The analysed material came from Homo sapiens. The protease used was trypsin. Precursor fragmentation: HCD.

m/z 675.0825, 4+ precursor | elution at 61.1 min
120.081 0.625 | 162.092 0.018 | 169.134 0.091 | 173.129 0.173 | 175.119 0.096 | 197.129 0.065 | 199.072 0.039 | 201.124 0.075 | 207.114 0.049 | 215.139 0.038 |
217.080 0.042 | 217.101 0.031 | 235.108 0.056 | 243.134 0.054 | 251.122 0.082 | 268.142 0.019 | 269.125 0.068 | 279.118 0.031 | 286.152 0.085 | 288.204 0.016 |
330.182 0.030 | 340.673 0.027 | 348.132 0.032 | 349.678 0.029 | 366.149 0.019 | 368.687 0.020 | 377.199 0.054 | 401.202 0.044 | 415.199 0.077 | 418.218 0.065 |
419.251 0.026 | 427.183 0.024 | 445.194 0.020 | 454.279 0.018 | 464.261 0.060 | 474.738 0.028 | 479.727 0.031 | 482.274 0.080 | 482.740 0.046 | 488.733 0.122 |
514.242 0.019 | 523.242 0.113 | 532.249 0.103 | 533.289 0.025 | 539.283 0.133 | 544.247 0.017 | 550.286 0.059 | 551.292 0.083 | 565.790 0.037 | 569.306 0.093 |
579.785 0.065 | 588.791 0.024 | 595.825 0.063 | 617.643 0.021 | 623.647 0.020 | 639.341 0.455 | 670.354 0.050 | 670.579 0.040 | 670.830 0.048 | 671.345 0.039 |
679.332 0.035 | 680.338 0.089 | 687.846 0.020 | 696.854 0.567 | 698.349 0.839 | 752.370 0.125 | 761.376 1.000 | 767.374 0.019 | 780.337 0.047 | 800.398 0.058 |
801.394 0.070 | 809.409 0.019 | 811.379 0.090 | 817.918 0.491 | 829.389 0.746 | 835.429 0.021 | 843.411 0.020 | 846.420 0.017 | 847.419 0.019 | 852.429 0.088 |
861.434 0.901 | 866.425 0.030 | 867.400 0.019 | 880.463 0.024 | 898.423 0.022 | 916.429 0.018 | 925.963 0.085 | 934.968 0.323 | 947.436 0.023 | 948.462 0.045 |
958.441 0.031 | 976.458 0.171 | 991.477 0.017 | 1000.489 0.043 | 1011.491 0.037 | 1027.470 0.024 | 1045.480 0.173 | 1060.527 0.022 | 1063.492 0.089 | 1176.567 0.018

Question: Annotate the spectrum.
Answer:
m/z 175.119: y1 +R
m/z 288.204: y2 +I
m/z 550.286: y4 +MM
m/z 679.332: y5 +E
m/z 835.429: y6 +R
m/z 418.218: y6++
m/z 482.740: y7++ +E
m/z 539.283: y8++ +I
m/z 595.825: y9++ +I
m/z 639.341: y10++ +S
m/z 696.854: y11++ +D
m/z 761.376: y12++ +E
m/z 817.918: y13++ +L
m/z 861.434: y14++ +S
m/z 934.968: y15++ +F
m/z 623.647: y15+++
m/z 1000.489: y16++ +M
m/z 286.152: b2 +ER
m/z 482.274: b4 +PV
m/z 569.306: b5 +S
m/z 698.349: b6 +E
m/z 349.678: b6++
m/z 829.389: b7 +M
m/z 415.199: b7++
m/z 976.458: b8 +F
m/z 488.733: b8++
m/z 1063.492: b9 +S
m/z 532.249: b9++
m/z 1176.567: b10 +L
m/z 588.791: b10++
m/z 1060.527: y8-NH3
m/z 687.846: y11-H2O++
m/z 752.370: y12-H2O++
m/z 809.409: y13-NH3++
m/z 852.429: y14-H2O++
m/z 925.963: y15-H2O++
m/z 991.477: y16-H2O++
m/z 268.142: b2-H2O
m/z 269.125: b2-NH3
m/z 464.261: b4-H2O
m/z 551.292: b5-H2O
m/z 680.338: b6-H2O
m/z 340.673: b6-H2O++
m/z 811.379: b7-H2O
m/z 958.441: b8-H2O
m/z 479.727: b8-H2O++
m/z 1045.480: b9-H2O
m/z 523.242: b9-H2O++
m/z 579.785: b10-H2O++
m/z 454.279: a4
m/z 670.354: a6
m/z 801.394: a7
m/z 948.462: a8
m/z 670.579: prec-H2O++++
m/z 670.830: prec-NH3++++
m/z 169.134: internal PV-CO
m/z 173.129: internal SL-CO
m/z 197.129: internal PV
m/z 201.124: internal SL
m/z 207.114: internal FS-CO
m/z 215.139: internal LE-CO
m/z 235.108: internal FS
m/z 243.134: internal LE
m/z 251.122: internal MF-CO
m/z 279.118: internal MF
m/z 366.149: internal MFS
m/z 445.194: internal SLED
m/z 544.247: internal PVSEM
m/z 120.081: imm F

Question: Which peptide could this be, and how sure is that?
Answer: ERPVSEMFSLEDSIIEREMMIR (prob. 99%)

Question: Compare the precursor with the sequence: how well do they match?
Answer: By calculation the m/z is 675.0816, which means an error of +1.4 ppm.

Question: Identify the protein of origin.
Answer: Tyrosine-protein phosphatase non-receptor type 14 (PTPN14, Q15678), residues 827 to 848.